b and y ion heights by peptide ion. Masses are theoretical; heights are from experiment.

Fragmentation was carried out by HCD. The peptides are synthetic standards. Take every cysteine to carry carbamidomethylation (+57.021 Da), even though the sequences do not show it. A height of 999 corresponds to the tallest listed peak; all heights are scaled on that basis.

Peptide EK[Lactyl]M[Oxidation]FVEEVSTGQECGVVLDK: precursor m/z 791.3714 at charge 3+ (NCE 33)
147.113 999 y1
262.140 622 y2
330.166 725 b2
375.224 662 y3
474.292 722 y4
477.201 245 b3
624.270 239 b4
630.382 245 y6
723.338 398 b5
852.381 371 b6
981.423 479 b7

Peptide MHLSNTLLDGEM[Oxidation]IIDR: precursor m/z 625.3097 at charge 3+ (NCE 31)
175.119 999 y1
235.115 189 b4++
269.107 151 b2
290.146 192 y2
332.178 122 y5++
342.660 62 b6++
382.191 188 b3
399.202 157 b7++
403.230 302 y3
455.744 7 b8++
469.223 75 b4
482.724 17 y8++
513.258 301 b9++
516.314 119 y4
541.769 77 b10++
583.266 179 b5
663.349 294 y5
684.313 521 b6
736.350 98 b13++
797.397 357 b7
803.411 33 y14++
849.413 105 y7
850.405 75 b15++
910.482 45 b8
964.440 180 y8
1025.508 137 b9
1077.525 74 y9
1082.530 22 b10
1211.573 12 b11
1358.608 10 b12

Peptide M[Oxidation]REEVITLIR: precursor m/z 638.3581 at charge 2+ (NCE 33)
175.119 999 y1
288.203 62 y2
304.144 43 b2
401.287 90 y3
438.218 39 b7++
502.335 216 y4
562.229 89 b4
564.840 247 y9++
615.419 333 y5
661.297 84 b5
714.487 409 y6
774.381 103 b6
843.530 295 y7
875.429 143 b7
972.572 611 y8
988.513 270 b8
1101.597 206 b9

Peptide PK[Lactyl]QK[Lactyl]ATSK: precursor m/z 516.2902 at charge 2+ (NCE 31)
147.113 792 y1
234.145 743 y2
298.176 760 b2
313.679 286 b4++
335.193 375 y3
349.198 63 b5++
406.230 151 y4
426.235 257 b3
467.764 140 y7++
606.346 338 y5
626.351 377 b4
697.388 142 b5
734.404 954 y6
798.436 144 b6
934.520 999 y7

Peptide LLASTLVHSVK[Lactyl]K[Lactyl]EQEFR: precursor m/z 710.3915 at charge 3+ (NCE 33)
175.119 160 y1
226.119 35 y3++
227.175 519 b2
298.213 53 b3
322.187 132 y2
385.245 21 b4
451.230 62 y3
554.785 23 y7++
579.289 126 y4
708.331 136 y5
716.365 533 y10++
765.899 164 y11++
822.441 83 y12++
872.965 106 y13++
908.447 225 y6
916.481 282 y14++
952.000 999 y15++
1008.542 152 y16++
1108.563 294 y7
1207.632 255 y8
1221.720 25 b11
1294.664 726 y9
1431.723 606 y10
1530.791 129 y11

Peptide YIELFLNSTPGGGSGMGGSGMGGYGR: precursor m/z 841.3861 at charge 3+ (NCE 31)
232.140 208 y2
277.155 324 b2
320.647 14 y6++
349.158 22 y7++
406.197 446 b3
421.185 14 y9++
449.695 17 y10++
452.225 146 y4
509.247 479 y5
519.281 201 b4
640.287 165 y6
666.350 229 b5
697.309 499 y7
721.301 999 y17++
771.825 22 y18++
779.434 87 b6
784.341 332 y8
841.362 882 y9
893.477 10 b7
898.384 993 y10
928.904 9 y21++
980.509 33 b8
1002.439 30 y22++
1029.424 126 y11
1081.556 24 b9
1086.446 163 y12
1123.502 12 y24++
1173.478 121 y13
1230.499 66 y14
1235.631 5 b11
1287.521 86 y15
1344.542 161 y16
1441.595 310 y17

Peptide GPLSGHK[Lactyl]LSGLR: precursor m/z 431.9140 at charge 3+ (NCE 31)
155.081 337 b2
175.119 114 y1
216.632 2 y4++
268.166 15 b3
275.143 5 b6++
288.203 11 y2
345.224 39 y3
373.232 8 y6++
375.201 91 b7++
431.743 59 b8++
432.257 999 y4
441.761 110 y7++
470.272 137 y8++
513.788 381 y9++
545.341 142 y5
549.278 11 b6
560.311 2 b11++
570.330 303 y10++
745.457 127 y6
749.394 80 b7
862.478 1 b8
882.516 3 y7
939.537 20 y8
949.510 1 b9
1006.532 1 b10
1026.569 4 y9
1139.653 2 y10